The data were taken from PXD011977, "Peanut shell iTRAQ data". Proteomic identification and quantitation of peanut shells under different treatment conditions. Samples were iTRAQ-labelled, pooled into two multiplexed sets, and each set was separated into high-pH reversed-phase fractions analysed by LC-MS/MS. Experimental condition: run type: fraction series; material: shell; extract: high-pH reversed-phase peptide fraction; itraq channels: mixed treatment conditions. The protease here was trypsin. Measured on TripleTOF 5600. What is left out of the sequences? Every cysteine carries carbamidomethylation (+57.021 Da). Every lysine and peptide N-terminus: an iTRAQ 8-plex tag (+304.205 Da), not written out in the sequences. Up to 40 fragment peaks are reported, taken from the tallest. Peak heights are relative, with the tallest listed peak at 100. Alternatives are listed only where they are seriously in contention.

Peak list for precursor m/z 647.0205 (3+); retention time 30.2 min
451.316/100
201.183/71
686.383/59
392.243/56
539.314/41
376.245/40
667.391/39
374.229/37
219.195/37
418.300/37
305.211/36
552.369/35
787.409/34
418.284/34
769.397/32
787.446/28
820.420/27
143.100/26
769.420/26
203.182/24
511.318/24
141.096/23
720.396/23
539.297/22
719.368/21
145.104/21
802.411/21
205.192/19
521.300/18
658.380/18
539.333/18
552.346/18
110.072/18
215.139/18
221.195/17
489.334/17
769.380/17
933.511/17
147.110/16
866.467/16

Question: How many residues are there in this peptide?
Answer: 12 residues long.

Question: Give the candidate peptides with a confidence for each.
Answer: {"SFFTISGEVDTK": 0.99}

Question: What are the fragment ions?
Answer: 451.316 -> y1, 686.383 -> b3, 392.243 -> b1, 539.314 -> b2, 667.391 -> y3, 305.211 -> tag ion, 552.369 -> y2, 769.420 -> b4-H2O, 511.318 -> a2, 521.300 -> b2-H2O, 658.380 -> a3

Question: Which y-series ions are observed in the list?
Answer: y1, y2 and y3.

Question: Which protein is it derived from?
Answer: Mitochondrial outer membrane protein porin (Ahy_B04g073346, A0A444ZQB7), residues 249 to 260; it is shared, with other genes numbering 3.